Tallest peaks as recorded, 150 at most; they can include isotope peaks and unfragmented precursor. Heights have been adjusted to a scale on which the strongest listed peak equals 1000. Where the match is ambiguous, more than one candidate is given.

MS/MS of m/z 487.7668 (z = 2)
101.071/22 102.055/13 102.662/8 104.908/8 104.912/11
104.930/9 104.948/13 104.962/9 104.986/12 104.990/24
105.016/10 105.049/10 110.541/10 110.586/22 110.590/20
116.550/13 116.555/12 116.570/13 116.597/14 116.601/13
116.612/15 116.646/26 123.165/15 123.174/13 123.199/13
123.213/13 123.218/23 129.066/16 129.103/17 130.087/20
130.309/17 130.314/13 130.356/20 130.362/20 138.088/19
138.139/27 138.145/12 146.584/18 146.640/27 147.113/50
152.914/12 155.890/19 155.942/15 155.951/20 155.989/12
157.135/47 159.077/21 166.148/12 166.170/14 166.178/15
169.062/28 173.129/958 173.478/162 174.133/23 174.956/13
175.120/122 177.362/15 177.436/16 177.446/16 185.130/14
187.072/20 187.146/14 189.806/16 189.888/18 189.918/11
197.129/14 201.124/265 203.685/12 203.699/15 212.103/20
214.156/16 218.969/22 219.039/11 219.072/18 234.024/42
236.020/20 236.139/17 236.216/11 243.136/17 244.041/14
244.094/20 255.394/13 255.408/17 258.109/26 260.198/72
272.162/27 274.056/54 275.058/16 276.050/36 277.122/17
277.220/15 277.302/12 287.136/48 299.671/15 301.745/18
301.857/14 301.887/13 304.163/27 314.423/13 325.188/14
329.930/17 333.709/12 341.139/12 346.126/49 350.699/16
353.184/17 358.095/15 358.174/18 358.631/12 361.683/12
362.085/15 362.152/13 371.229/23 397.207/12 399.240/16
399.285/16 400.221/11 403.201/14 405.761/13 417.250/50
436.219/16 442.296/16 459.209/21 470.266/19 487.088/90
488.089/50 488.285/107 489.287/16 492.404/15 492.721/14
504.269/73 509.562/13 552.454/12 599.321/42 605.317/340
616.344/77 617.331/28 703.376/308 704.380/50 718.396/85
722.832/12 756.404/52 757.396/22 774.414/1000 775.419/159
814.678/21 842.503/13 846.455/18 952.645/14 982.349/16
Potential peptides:
1. SIASQAIER, 0.99
Mods: none
Elemental formula: C40H71N13O15
Theoretical neutral mass: 973.5193 Da
Mass error: -0.2 ppm
Bond coverage: 6 of 8
Source protein: ATP-dependent Clp protease ATP-binding subunit ClpX (clpX, Q72CE7)
Location: 353-361
Protein's organism: Nitratidesulfovibrio vulgaris
Residues the ladder does not order: S1-I2, Q5-A6
Ions assigned: 101.071: imm(Q); 102.055: imm(E); 157.135: internal IA-CO; 159.077: internal AS; 173.129: a2; 174.133: a2 isotope; 175.120: y1; 185.130: internal IA; 201.124: b2; 243.136: internal IE; 272.162: b3; 287.136: y2-NH3; 299.671: y5-H2O++; 304.163: y2; 358.174: internal ASQA; 399.240: y3-H2O; 400.221: y3-NH3; 417.250: y3; 599.321: y5-NH3; 616.344: y5; 703.376: y6; 704.380: y6 isotope; 756.404: y7-H2O; 774.414: y7; 775.419: y7 isotope
Another precursor seems to contribute: EGALTDEIK [z=2] - 147.113: y1; 187.072: b2; 258.109: b3; 260.198: y2; 504.269: y4; 605.317: y5; 846.455: y8

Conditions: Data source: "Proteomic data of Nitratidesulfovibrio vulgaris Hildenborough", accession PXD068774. This sample is of Nitratidesulfovibrio vulgaris str. Hildenborough origin. Sample details: strain: Hildenborough DSM 644; material: whole cell pellet; treatment: no sulfamethoxazole; dose: 0 µM; medium: hydrogen, acetate, sulfate; time: day 31, late stationary phase; extract: tryptic digest of crude extract. The peptides result from digestion with trypsin. The instrument in this experiment was Orbitrap Fusion; ions were fragmented by HCD.